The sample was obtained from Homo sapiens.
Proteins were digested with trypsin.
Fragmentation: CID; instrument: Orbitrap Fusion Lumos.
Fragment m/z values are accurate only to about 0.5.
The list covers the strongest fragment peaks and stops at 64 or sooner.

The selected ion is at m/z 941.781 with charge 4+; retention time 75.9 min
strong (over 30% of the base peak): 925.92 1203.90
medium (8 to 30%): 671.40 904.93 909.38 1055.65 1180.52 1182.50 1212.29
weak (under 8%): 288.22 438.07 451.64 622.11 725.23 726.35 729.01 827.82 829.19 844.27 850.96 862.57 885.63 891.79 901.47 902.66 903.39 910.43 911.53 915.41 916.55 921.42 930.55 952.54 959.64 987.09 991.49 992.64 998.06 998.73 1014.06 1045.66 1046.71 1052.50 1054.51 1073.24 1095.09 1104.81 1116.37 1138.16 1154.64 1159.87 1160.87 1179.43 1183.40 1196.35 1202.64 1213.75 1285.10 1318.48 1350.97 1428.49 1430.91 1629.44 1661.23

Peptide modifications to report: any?
Yes, list a TMTpro tag on the N-terminus, oxidation on M4, a TMTpro tag on K7 and a TMTpro tag on K17.

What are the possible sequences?
[+304.2071]-IENM[+15.9949]EDK[+304.2071]ATLVLQVVDK[+304.2071]PSPPQDLR (prob. 0.99)

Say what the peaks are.
288.22 y2 | 671.40 y9^2 | 725.23 y6 | 726.35 y6 isotope | 729.01 y10^2 | 885.63 b10^2 | 904.93 y19^3 | 909.38 y8 | 910.43 y8 isotope | 925.92 b11-18^2 | 991.49 b12^2 | 998.06 y15^2 | 1052.50 b6 | 1054.51 y16^2 | 1055.65 b13^2 | 1212.29 b16^2 | 1428.49 b17^2

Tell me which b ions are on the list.
b6, b10, b12, b13, b16 and b17.

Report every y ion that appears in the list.
y2, y6, y8, y9, y10, y15, y16 and y19.

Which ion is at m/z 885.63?
The ion at m/z 885.63 is b10^2, corresponding to the first 10 residues (IENMEDKATL), charge 2+.